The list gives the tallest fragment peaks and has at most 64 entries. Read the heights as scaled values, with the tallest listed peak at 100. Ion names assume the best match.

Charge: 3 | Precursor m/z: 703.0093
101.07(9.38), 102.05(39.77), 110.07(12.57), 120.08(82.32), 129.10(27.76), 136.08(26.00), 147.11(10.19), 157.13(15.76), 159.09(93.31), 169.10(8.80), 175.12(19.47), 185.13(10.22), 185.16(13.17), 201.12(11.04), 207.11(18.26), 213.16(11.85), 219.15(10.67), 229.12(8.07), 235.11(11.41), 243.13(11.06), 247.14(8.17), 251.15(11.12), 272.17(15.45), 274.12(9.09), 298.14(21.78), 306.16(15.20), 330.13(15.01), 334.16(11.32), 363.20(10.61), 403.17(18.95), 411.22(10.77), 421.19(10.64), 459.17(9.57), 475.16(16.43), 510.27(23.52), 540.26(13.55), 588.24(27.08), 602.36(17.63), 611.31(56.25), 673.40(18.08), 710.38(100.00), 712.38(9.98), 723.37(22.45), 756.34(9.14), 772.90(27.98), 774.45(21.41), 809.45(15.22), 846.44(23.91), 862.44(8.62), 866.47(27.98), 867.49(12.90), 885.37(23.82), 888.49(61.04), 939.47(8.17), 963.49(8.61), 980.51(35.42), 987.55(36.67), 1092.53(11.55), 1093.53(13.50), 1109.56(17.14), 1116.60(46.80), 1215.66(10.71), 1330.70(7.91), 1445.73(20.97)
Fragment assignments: 175.12 is y1, 363.20 is y3, 510.27 is y4, 611.31 is y5, 306.16 is y5++, 710.38 is y6, 809.45 is y7, 866.47 is y8, 980.51 is y9, 1109.56 is y10, 185.13 is b2, 588.24 is b6, 756.34 is b8, 885.37 is b9, 963.49 is y9-NH3, 1092.53 is y10-NH3, 157.13 is a2, 298.14 is int(PAE), 411.22 is int(PAEL), 540.26 is int(PAELE), 102.05 is imm E, 120.08 is imm F
Assignment: IADC(cam)GAPAELENGVVTFSTR (99%)
Chemical formula: C89H143N25O32S
Bond coverage: 13 of 19
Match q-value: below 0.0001
Neutral mass: 2106.006 Da

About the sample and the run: Proteolysis was carried out with trypsin. Run on Orbitrap Exploris 480.